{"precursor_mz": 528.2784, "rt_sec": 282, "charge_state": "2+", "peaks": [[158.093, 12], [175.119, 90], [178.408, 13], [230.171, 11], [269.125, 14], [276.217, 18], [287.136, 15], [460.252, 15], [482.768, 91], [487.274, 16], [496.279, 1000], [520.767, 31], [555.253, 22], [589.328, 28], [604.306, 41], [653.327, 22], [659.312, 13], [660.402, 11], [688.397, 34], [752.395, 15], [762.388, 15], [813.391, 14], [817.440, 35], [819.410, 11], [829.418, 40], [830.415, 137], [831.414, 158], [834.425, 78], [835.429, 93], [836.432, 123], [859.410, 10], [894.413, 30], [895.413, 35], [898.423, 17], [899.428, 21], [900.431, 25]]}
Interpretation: [+304.2071]-M[+15.9949]GSGVER
Confidence: 0.90
Chemical formula: C36[13C]7H75N11[15N]2O15S
Matched intensity: 55%
Cleavages seen: 5 of 6
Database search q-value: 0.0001
From protein: Heterogeneous nuclear ribonucleoprotein M (HNRNPM, P52272)
Protein positions: 511-517
Observed mass: 1054.542 Da
Order not fixed by the main ion series: G2-S3
Marked peaks:
y_1-NH3 158.093
y_1 175.119
y_2-NH3 287.136
y_4 460.252
precursor-CH4SO 2+ 496.279
b_4-CH4SO 589.328
y_6 604.306
b_4 653.327
b_5-CH4SO 688.397
b_5 752.395
b_6-CH4SO 817.440

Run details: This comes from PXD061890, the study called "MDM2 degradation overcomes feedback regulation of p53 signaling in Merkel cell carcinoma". Sample: Homo sapiens. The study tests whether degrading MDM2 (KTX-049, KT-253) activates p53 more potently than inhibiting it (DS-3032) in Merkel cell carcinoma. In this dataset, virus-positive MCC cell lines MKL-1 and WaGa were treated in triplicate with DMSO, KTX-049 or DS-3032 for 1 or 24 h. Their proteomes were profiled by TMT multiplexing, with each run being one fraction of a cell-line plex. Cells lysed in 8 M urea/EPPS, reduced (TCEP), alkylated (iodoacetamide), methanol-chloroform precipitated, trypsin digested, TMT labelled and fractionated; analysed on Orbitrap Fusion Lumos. The enzyme used for digestion was trypsin. The instrument in this experiment was Orbitrap Fusion Lumos; ions were fragmented by HCD.